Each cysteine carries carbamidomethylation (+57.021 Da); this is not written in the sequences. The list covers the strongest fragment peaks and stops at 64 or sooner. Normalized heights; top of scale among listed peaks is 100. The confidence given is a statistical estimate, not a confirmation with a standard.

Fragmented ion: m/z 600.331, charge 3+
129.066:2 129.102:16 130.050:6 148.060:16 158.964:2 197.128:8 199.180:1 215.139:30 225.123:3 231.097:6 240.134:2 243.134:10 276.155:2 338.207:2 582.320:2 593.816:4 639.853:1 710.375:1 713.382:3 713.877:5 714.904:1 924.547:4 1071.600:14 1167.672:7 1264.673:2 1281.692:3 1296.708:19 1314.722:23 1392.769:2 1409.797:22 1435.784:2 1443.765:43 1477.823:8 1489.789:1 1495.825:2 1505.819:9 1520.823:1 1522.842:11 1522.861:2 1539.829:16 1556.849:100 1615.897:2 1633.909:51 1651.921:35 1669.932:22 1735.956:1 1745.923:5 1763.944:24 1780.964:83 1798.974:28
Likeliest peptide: ELLEKDRQNRLGAKE (0.99)
PTMs: none; Theoretical neutral mass: 1797.9697 Da; Share of listed intensity explained: 67%; Bonds covered: 8 of 14; From protein: Serine/threonine-protein kinase Sgk3 (SGK3, Q96BR1)
Annotated peaks:
129.066 2 internal GA
129.102 16 ?
130.050 6 y1-18
148.060 16 y1
158.964 2 ?
197.128 8 ?
199.180 1 ?
215.139 30 a2
225.123 3 b2-18
231.097 6 ?
240.134 2 ?
243.134 10 b2
276.155 2 y2
338.207 2 b3-18
582.320 2 ?
593.816 4 y10^2
639.853 1 ?
710.375 1 b6-18
713.382 3 y12-18^2
713.877 5 y12-17^2
714.904 1 ?
924.547 4 ?
1071.600 14 y9
1167.672 7 ?
1264.673 2 b10-18
1281.692 3 ?
1296.708 19 y11-18
1314.722 23 y11
1392.769 2 ?
1409.797 22 ?
1435.784 2 ?
1443.765 43 y12
1477.823 8 ?
1489.789 1 ?
1495.825 2 ?
1505.819 9 b13-18
1520.823 1 ?
1522.842 11 ?
1522.861 2 ?
1539.829 16 y13-17
1556.849 100 y13
1615.897 2 ?
1633.909 51 b14-18
1651.921 35 b14
1669.932 22 y14
1735.956 1 ?
1745.923 5 ?
1763.944 24 ?
1780.964 83 ?
1798.974 28 p

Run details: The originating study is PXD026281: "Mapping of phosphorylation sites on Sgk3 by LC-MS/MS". Species: Homo sapiens. Recorded for this sample: strain: HEK 293T cells (expression host); material: purified recombinant Sgk3 protein; extract: GluC digest. Proteolysis: Glu-C. Data were collected on Q Exactive. The software merged each recognised isotope cluster into one peak at charge 1.